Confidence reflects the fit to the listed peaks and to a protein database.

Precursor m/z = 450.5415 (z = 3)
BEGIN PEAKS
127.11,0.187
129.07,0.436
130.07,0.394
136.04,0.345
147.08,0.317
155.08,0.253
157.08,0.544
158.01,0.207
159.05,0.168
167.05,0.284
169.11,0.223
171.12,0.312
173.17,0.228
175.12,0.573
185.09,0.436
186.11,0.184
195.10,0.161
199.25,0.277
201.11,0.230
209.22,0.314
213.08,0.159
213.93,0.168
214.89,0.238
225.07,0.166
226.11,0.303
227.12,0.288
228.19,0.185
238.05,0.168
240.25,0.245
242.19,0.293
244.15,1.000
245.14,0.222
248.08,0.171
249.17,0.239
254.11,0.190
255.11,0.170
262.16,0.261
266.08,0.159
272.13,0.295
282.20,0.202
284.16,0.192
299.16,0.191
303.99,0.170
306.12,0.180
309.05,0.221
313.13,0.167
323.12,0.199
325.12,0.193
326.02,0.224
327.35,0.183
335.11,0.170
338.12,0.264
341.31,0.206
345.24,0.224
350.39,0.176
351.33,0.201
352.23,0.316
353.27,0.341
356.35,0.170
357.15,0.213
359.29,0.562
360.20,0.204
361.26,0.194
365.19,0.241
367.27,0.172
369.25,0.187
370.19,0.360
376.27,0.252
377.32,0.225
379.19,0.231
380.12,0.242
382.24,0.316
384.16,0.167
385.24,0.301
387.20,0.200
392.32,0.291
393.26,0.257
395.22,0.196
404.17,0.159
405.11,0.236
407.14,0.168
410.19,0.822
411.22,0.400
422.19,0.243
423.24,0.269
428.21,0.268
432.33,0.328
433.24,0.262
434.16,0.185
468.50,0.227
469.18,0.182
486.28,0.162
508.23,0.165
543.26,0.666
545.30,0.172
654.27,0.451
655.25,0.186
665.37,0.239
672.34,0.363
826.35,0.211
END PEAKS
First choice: LAIQGPEDS(+79.97)PSR - 99%
Elemental formula: C53H89N16O23P
Theoretical neutral mass: 1348.6024 Da
Precursor mass error: +0.2 ppm
Protein: Myeloid leukemia factor 2 (Mlf2, Q99KX1)
Residues: 229-240
Precursor neutral mass: 1348.603 Da
Fragment annotation:
y5-H3PO4	543.26
y1	175.12
y3	359.29
a2 or y1-H2O	157.08
b2	185.09
y4-H3PO4	428.21
y2	262.16

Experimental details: The biological material was derived from Mus musculus. Instrument = Orbitrap Fusion Lumos. MS2 resolution: low (0.5 m/z tolerance).